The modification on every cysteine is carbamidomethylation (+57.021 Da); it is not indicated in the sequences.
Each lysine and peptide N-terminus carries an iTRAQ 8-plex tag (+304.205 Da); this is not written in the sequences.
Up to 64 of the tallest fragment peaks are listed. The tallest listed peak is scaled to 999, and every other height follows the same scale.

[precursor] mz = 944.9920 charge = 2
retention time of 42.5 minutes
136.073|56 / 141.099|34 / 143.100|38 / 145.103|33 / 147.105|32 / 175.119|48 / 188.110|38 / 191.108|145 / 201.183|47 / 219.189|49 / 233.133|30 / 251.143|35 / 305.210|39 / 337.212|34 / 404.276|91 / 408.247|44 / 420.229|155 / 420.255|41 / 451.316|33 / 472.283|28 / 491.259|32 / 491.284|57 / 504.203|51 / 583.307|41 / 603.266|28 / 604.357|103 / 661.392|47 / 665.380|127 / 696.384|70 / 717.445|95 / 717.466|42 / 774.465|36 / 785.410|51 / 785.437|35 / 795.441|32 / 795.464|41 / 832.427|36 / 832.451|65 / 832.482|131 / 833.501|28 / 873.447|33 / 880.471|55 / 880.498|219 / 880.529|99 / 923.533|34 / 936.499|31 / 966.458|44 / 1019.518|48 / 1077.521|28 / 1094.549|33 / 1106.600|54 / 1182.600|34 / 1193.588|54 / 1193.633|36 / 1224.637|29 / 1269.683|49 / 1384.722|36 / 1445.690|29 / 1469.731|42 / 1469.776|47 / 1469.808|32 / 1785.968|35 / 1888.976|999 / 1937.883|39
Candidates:
1. DYIVQEGDVMLFR [90%]
PTMs: only the fixed ones | Molecular formula: C78[13C]7H133N20[15N]O25S | Error: -0.7 ppm | Explained intensity: 35% | Bonds covered: 7 of 12 | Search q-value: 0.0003 | Observed mass: 1887.969 Da | Stretches of unproven order: E6-D8, V9-F12
Ions assigned: 175.119 [y1], 583.307 [b2], 665.380 [y5], 696.384 [b3], 795.464 [b4], 966.458 [y8], 1077.521 [y9-NH3], 1094.549 [y9], 1193.588 [y10], 1469.731 [y12], 1888.976 [precursor]

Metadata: organism=Arachis hypogaea. Sample conditions: run type: fraction series; material: shell; extract: high-pH reversed-phase peptide fraction; itraq channels: mixed treatment conditions. Proteolysis: trypsin. Data were collected on TripleTOF 5600.